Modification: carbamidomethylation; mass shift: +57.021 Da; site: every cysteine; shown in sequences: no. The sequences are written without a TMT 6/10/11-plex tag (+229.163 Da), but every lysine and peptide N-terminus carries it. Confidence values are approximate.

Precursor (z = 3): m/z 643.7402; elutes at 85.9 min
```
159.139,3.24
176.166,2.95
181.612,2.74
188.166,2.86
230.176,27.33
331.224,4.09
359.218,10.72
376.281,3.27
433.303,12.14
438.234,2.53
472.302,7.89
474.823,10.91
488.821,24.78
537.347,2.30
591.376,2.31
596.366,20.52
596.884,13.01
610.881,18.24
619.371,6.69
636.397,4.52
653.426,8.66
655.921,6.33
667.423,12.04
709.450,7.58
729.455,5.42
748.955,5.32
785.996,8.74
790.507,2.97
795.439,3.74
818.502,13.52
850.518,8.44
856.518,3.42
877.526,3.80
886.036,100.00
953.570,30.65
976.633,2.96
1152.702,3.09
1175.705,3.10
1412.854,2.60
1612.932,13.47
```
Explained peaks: [(376.281, "y1 +K"), (433.303, "y2 +G"), (596.366, "y3 +Y"), (709.450, "y4 +I"), (856.518, "y5 +F"), (953.570, "y6 +P"), (655.921, "y7^2 +K"), (729.455, "y8^2 +F"), (785.996, "y9^2 +L"), (359.218, "b1 +E"), (472.302, "b2 +L"), (619.371, "b3 +F"), (976.633, "b4 +K"), (488.821, "b4^2"), (537.347, "b5^2 +P"), (610.881, "b6^2 +F"), (667.423, "b7^2 +I"), (748.955, "b8^2 +Y"), (331.224, "a1"), (591.376, "a3")]
Proposed peptide: ELFKPFIYGK [0.99]
Mods: only the fixed ones | Elemental formula: C87[13C]12H152N15[15N]3O20 | Monoisotopic mass: 1928.1744 Da | Precursor error: +12.6 ppm | Share of listed intensity explained: 46% | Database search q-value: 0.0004 | Source protein: DNA-directed RNA polymerase subunit beta' (rpoC, P0A8T8) | Measured neutral mass: 1928.199 Da

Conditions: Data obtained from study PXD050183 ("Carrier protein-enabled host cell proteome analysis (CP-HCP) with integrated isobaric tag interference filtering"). The analysed material came from Escherichia coli. Experimental condition: strain: DH5-alpha; material: cell lysate digest; medium: LB broth. Cleavage enzyme: trypsin. The peptide ions were fragmented by HCD; the mass spectrometer was Orbitrap Fusion.